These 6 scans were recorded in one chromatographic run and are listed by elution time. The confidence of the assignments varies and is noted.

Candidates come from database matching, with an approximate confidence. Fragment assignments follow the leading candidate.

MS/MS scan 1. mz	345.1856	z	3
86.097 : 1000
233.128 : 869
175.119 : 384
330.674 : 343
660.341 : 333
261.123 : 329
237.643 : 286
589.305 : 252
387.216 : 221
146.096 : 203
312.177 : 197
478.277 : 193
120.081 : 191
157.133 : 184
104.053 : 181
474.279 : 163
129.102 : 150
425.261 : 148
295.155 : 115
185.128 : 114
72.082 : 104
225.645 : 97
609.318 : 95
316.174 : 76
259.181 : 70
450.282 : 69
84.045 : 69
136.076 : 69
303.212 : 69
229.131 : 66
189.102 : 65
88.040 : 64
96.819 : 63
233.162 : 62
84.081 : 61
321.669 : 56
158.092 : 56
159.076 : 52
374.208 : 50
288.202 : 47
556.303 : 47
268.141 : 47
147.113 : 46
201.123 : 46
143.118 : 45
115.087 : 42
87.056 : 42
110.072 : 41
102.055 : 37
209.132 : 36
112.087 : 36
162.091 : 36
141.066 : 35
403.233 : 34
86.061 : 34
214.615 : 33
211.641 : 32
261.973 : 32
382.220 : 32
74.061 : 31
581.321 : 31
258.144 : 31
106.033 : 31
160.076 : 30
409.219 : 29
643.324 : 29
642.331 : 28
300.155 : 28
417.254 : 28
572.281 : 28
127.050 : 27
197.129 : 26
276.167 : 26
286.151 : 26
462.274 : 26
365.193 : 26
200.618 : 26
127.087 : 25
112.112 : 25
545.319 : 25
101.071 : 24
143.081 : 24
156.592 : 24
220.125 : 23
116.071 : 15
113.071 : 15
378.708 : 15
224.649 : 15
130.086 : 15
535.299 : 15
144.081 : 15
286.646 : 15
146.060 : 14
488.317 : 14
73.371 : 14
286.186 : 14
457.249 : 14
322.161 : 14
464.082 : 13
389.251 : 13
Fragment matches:
immonium L/I 86.10
y1+ 175.12
y3++ 237.64
immonium M 104.05
y3+ 474.28
immonium E-H2O 84.05
y3-NH3++ 229.13
y1-NH3+ 158.09
y6++ 374.21
y2+ 288.20
b2-H2O+ 268.14
immonium E 102.06
immonium R-NH3 112.09
b2+ 286.15
y4+ 545.32
y3-NH3+ 457.25
Interpretation: REAMAWLR picked at isotope +1
Match confidence: 0.95
Modified residues: none; Measured neutral mass: 1032.535 Da (M+1 peak)

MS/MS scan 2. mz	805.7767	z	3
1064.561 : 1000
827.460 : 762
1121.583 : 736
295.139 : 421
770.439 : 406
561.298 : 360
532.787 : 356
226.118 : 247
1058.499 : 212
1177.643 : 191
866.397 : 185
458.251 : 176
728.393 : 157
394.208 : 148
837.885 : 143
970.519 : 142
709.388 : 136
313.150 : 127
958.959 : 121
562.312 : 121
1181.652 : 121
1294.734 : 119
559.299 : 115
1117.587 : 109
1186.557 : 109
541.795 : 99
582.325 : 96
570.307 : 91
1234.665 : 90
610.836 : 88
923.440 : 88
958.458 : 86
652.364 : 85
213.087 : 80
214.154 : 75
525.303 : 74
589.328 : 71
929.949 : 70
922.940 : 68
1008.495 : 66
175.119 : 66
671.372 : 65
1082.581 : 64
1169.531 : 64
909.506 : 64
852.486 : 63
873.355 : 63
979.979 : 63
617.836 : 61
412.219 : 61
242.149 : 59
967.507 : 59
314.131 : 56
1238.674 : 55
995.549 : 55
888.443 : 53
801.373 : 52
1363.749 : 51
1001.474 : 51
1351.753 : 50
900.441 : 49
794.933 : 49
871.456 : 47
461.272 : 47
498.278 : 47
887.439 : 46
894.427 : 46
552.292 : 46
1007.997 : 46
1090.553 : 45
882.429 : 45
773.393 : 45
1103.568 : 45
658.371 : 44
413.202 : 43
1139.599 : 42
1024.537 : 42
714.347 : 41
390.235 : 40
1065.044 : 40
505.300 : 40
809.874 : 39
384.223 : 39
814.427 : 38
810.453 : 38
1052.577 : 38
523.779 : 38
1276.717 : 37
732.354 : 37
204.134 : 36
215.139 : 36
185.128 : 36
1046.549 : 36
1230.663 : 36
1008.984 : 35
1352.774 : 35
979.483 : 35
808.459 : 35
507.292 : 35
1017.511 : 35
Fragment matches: -
Interpretation: unassigned
Measured neutral mass: 2414.308 Da

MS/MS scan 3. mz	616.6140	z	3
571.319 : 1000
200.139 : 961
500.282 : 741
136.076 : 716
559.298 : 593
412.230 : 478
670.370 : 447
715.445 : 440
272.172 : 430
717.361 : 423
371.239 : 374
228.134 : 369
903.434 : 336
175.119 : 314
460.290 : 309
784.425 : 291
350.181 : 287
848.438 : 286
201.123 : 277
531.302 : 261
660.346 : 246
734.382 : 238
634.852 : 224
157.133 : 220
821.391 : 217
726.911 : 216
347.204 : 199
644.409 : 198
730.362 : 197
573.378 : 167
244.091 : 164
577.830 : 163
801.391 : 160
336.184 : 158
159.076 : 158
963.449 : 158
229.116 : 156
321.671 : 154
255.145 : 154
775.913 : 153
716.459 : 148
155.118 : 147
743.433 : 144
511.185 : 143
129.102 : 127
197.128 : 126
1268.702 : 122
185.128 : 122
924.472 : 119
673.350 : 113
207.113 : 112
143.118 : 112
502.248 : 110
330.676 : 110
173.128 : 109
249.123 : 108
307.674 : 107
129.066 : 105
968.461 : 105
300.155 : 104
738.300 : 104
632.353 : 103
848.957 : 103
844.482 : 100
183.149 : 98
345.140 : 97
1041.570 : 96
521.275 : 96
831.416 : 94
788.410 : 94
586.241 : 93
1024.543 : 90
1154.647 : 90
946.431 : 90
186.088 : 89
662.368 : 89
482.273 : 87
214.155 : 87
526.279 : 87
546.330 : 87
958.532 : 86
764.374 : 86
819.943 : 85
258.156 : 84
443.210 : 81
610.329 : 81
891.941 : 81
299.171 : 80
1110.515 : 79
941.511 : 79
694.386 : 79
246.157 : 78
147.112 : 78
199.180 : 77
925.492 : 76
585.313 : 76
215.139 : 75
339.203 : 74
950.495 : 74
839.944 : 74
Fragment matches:
y5+ 571.32
a2+ 200.14
y4+ 500.28
immonium Y 136.08
y2+ 272.17
y6-NH3+ 717.36
y3+ 371.24
b2+ 228.13
y1+ 175.12
y6+ 734.38
a3+ 347.20
y8+ 963.45
y2-NH3+ 255.15
internal FSM[+15.9949]E 511.19
internal AEV 300.16
y8-NH3+ 946.43
y4-H2O+ 482.27
y9+ 1110.52
Interpretation: [+57.0215]-GIFSM[+15.9949]EFDNYAEVPR
Match confidence: 0.70
Measured neutral mass: 1846.820 Da

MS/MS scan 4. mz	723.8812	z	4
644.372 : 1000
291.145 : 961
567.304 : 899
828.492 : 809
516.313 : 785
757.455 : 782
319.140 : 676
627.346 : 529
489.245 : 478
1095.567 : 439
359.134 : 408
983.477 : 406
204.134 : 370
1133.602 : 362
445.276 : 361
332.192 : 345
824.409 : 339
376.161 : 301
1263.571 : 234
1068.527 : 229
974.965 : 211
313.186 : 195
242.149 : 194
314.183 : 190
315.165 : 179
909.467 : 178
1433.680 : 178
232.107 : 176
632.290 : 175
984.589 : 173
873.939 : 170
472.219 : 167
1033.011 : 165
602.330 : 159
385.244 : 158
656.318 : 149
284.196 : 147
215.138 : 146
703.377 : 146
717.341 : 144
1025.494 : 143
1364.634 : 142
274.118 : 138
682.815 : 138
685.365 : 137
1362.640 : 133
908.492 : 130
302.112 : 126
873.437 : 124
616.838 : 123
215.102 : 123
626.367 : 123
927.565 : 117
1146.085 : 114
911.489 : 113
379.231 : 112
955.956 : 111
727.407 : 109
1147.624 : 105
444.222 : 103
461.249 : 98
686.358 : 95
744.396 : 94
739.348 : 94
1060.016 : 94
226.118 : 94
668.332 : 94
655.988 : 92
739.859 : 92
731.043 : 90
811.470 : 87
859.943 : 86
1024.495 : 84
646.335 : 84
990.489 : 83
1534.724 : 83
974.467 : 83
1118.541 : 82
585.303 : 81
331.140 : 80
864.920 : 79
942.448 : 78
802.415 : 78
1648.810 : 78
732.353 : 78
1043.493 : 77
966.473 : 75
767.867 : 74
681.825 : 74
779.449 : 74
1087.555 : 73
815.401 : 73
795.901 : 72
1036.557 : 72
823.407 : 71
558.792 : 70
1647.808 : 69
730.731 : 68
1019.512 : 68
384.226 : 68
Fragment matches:
y6+ 644.37
a2+ 291.15
y8+ 828.49
y5+ 516.31
y7+ 757.46
b2+ 319.14
y6-NH3+ 627.35
b4+ 489.25
y20++ 1095.57
b3-NH3+ 359.13
b17++ 983.48
y2+ 204.13
y4+ 445.28
y3+ 332.19
b3+ 376.16
b19++ 1068.53
b17-NH3++ 974.97
internal ALQ 313.19
internal LQ 242.15
y3-H2O+ 314.18
y3-NH3+ 315.17
y10+ 984.59
b15++ isotope 873.94
b4-NH3+ 472.22
b18++ 1033.01
b5+ 602.33
internal GLLT 385.24
b17+++ isotope 656.32
internal GLL 284.20
internal LT 215.14
b6+ 703.38
b6-H2O+ 685.37
b2-NH3+ 302.11
b15++ 873.44
y9+ 927.57
y21++ 1146.09
y7++ 379.23
a4+ 461.25
b19-NH3++ 1060.02
b17+++ 655.99
y8-NH3+ 811.47
b18-NH3++ 1024.50
b17-H2O++ 974.47
b5-NH3+ 585.30
b15-NH3++ 864.92
internal ALQA 384.23
Interpretation: [+57.0215]-NFGLLTPIEQHHAETYGVALQALQGK
Match confidence: 0.40
Measured neutral mass: 2891.496 Da

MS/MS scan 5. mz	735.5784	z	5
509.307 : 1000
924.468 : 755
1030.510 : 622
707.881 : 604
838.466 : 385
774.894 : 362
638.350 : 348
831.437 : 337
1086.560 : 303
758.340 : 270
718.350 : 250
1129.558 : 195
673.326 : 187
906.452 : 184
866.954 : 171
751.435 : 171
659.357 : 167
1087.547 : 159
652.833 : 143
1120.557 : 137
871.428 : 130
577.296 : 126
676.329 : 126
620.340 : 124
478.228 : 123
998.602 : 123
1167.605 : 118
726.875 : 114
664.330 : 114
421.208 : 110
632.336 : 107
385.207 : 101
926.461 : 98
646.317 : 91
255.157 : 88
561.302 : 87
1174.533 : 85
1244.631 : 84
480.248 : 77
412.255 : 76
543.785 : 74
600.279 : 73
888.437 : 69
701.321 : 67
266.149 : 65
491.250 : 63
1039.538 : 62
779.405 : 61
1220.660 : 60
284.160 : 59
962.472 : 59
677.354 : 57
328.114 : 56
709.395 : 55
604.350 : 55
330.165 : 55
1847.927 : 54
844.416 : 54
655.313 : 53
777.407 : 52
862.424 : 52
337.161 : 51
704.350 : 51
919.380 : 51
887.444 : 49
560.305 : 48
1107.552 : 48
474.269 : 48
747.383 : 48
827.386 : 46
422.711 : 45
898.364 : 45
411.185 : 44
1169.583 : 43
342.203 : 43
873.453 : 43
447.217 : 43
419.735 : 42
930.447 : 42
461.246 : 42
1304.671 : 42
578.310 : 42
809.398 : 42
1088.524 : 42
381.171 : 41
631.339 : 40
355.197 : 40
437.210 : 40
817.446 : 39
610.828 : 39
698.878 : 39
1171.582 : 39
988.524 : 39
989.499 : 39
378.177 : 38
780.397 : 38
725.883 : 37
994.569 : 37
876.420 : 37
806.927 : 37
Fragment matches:
y5+ 509.31
b16++ 924.47
b18++ 1030.51
y14++ 707.88
y8+ 838.47
b13++ 774.89
y6+ 638.35
b14++ 831.44
b12++ 718.35
b20++ 1129.56
b15++ 866.95
y7+ 751.44
y13++ 659.36
b30+++ 1087.55
b11++ 652.83
b20-H2O++ 1120.56
internal PPPEGV 577.30
y6-H2O+ 620.34
internal PPPEG 478.23
b10+ 1167.61
internal PPPE 421.21
b8+ 926.46
y5++ 255.16
y24-NH3++ 1244.63
internal PPEGV 480.25
y4+ 412.26
internal PPA 266.15
b9+ 1039.54
y12+ 1220.66
internal DPD 328.11
internal SLE 330.17
b16+ 1847.93
b7+ 827.39
internal PDPT 411.19
internal EIV 342.20
y8++ 419.74
b15+++ 578.31
y12++ 610.83
y14-H2O++ 698.88
y16++ 806.93
Interpretation: DSERPEIVLQHMLIADPDPTPPPEGVSLEPPAPK picked at isotope +2
Match confidence: 0.99
Modified residues: none; Measured neutral mass: 3672.856 Da (M+2 peak)

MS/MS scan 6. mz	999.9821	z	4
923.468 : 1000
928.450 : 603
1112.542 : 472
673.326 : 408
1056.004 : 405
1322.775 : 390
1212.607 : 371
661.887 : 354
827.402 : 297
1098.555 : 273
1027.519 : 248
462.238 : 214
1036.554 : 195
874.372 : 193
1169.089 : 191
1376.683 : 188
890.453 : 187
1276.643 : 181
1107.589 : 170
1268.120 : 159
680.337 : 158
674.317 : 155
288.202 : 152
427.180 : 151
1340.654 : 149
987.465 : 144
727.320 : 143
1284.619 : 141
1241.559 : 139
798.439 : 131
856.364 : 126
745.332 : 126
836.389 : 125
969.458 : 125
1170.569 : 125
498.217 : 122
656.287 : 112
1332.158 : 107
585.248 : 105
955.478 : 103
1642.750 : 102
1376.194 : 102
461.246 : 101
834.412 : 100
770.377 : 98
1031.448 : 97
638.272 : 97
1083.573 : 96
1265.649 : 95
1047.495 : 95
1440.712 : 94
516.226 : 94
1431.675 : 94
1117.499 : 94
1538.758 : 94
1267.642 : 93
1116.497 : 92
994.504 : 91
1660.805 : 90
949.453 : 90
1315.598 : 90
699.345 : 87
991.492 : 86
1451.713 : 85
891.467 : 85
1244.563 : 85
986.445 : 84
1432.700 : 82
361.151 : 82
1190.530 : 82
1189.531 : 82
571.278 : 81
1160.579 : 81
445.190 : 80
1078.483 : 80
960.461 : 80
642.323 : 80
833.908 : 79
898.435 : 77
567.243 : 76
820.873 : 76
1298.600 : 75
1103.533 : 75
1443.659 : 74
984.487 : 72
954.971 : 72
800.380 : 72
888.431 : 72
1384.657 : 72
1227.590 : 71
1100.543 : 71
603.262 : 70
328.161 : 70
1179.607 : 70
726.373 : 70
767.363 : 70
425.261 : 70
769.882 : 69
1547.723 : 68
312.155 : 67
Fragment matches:
y8+ 923.47
y21++ 1112.54
y20++ 1056.00
y23++ 1212.61
y8++ 462.24
y9+ 1036.55
b9+ 874.37
y22++ 1169.09
y13-H2O+ 1376.68
y17++ 890.45
y24++ 1276.64
y10+ 1107.59
y24-NH3++ 1268.12
y2+ 288.20
b4-H2O+ 427.18
y25++ 1340.65
b10+ 987.47
b8-H2O+ 727.32
b9-H2O+ 856.36
b8+ 745.33
b10-H2O+ 969.46
b5-H2O+ 498.22
b7-H2O+ 656.29
y25-NH3++ 1332.16
b6-H2O+ 585.25
y18++ isotope 955.48
y26++ 1376.19
y16++ isotope 834.41
y15++ isotope 770.38
y12+ 1265.65
y20-NH3++ 1047.50
b5+ 516.23
y27-NH3++ 1431.68
b11+ isotope 1117.50
y15+ 1538.76
y24-H2O++ 1267.64
b11+ 1116.50
b13+ 1315.60
y14+ 1451.71
b12+ 1244.56
y33+++ 1160.58
b4+ 445.19
y27+++ 960.46
y16++ 833.91
y21-H2O++ 1103.53
b14+ 1443.66
y18++ 954.97
b6+ 603.26
internal QAQ 328.16
y14++ 726.37
y3+ 425.26
y15++ 769.88
b3-H2O+ 312.16
Interpretation: ESLDASAAELEQAQQSLLDSELQSGESAALPTGQDHLR picked at isotope +2
Match confidence: 0.95
Modified residues: none; Measured neutral mass: 3995.899 Da (M+2 peak)

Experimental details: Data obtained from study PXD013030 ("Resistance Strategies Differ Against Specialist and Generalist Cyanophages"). Conditions of this sample: organism: Synechococcus; treatment: uninfected. enzyme=trypsin. Acquisition: HCD on Q Exactive.